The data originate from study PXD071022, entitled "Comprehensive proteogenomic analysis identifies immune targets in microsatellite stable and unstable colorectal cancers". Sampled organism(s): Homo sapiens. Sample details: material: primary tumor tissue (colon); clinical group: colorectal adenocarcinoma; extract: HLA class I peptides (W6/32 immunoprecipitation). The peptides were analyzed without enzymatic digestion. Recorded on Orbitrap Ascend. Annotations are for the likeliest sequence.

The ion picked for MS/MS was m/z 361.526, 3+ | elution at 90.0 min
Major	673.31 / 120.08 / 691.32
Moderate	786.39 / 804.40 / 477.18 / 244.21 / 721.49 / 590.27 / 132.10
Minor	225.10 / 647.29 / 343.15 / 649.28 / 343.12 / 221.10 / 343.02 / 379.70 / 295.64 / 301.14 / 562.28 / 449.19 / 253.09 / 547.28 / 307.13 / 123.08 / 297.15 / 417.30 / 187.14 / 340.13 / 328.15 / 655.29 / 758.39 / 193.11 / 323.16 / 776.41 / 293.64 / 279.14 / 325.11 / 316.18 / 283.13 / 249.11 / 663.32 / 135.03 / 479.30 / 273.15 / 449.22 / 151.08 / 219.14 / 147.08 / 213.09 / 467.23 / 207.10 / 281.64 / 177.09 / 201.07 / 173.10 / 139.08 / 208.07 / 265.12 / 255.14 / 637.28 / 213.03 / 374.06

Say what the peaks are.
{"b6-H2O": 673.31, "Imm-F": 120.08, "b6": 691.32, "b7-H2O": 786.39, "b7": 804.40, "b4": 477.18, "b5": 590.27, "y1": 132.10, "b2": 225.10, "b5 2+": 295.64, "a5": 562.28, "a4": 449.19, "internal-HD": 253.09, "b3": 340.13, "a7": 776.41, "a6": 663.32, "internal-DHLT": 467.23}

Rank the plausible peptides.
SHDHLTLFL
Reliability: very strong, 99%
Other candidates: none

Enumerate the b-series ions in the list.
b2, b3, b4, b5, b6 and b7.

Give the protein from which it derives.
Pleckstrin homology domain-containing family M member 2 (PLEKHM2, Q8IWE5), residues 132 to 140.

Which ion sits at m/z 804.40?
The ion b7 accounts for m/z 804.40: the first 7 residues (SHDHLTL), charge 1+.